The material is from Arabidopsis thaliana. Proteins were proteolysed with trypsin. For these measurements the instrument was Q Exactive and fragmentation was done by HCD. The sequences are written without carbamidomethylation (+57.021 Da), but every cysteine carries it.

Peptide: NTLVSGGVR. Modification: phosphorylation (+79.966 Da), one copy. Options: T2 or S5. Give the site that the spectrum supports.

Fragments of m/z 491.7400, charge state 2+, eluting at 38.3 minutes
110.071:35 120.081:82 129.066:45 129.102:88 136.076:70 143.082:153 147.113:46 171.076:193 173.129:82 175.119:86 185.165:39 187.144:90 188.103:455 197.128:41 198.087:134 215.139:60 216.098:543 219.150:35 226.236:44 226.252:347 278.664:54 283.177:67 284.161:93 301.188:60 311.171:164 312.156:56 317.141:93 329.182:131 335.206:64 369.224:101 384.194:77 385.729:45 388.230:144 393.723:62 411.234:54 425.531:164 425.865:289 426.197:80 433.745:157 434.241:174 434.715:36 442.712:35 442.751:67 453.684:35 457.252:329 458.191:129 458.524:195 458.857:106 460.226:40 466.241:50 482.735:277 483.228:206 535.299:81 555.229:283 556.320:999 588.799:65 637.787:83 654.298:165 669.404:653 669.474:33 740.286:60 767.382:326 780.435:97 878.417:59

So it is S5: NTLVS[+79.9663]GGVR. Supporting ion data: b2 at 216.098, y5 at 555.229 and y7 at 767.382. Fit: S5, not T2.

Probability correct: 0.99
Labelled peaks: 175.119 (y1) | 187.144 (int. TL-CO) | 188.103 (a2) | 197.128 (int. TL-H2O) | 198.087 (b2-H2O) | 215.139 (int. TL) | 216.098 (b2) | 278.664 (y6-H3PO4++) | 301.188 (a3) | 311.171 (b3-H2O) | 312.156 (b3-NH3) | 329.182 (b3) | 335.206 (y7-H3PO4++) | 384.194 (y7++) | 385.729 (y8-H3PO4++) | 388.230 (y4) | 434.715 (y8++) | 442.751 (precursor-H3PO4++) | 457.252 (y5-H3PO4) | 482.735 (precursor-H2O++) | 483.228 (precursor-NH3++) | 555.229 (y5) | 556.320 (y6-H3PO4) | 654.298 (y6) | 669.404 (y7-H3PO4) | 767.382 (y7)